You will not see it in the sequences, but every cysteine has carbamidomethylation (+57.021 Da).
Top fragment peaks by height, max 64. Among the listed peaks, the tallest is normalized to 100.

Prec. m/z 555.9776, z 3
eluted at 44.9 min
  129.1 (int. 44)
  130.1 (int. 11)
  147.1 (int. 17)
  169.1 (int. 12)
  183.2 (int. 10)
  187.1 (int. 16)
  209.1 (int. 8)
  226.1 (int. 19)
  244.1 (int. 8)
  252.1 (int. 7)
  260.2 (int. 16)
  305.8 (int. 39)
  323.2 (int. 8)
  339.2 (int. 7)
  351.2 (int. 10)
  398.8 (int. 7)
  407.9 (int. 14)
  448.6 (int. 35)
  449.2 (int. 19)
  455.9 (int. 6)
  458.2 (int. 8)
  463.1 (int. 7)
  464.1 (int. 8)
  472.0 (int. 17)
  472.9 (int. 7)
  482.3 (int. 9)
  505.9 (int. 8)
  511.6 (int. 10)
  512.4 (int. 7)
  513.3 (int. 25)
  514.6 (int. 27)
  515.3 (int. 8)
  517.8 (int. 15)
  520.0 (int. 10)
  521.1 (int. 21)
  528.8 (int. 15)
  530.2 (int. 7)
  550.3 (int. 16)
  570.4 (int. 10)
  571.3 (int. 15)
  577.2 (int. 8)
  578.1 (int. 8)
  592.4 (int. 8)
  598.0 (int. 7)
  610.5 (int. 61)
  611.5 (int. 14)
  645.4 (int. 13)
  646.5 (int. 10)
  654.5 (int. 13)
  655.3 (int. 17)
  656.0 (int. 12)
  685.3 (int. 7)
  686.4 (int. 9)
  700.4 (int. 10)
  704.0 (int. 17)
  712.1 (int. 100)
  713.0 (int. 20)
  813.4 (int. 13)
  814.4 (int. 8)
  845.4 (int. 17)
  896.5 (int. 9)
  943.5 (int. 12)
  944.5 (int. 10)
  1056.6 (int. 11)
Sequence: DKLERGDELPPGVLK (0.99)
PTMs: none; Formula: C73H124N20O24; Calculated mass: 1664.9097 Da; Precursor mass error: +0.7 ppm; Cleavages seen: 10 of 14; Protein match: DNA-directed RNA polymerase subunit beta (rpoB, A0ABU5LLR7); Residues: 1065-1079; Measured neutral mass: 1664.911 Da; Order not shown by the fragments: E4-D7, P11-G12
Ion assignments: 129.1 (y1-H2O), 147.1 (y1), 226.1 (b2-H2O), 244.1 (b2), 260.2 (y2), 305.8 (y6++), 339.2 (b3-H2O), 398.8 (b7-H2O++), 407.9 (b7++), 458.2 (a4), 513.3 (y5), 517.8 (y14+++), 528.8 (b9++), 550.3 (precursor-H2O+++), 577.2 (b10++), 592.4 (y6-H2O), 610.5 (y6), 611.5 (y6 13C), 645.4 (b12-H2O++), 654.5 (b12++), 655.3 (y12++), 704.0 (b13++), 712.1 (y13++), 943.5 (b8), 1056.6 (b9)

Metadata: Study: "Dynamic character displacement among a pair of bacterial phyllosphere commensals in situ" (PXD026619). The study covers Rhizobium sp. Leaf68 and Sphingomonas sp. Leaf257. Enzymatic digestion was performed using trypsin. Fragmentation: HCD; instrument: Orbitrap Fusion. Fragment tolerance: 0.5 m/z.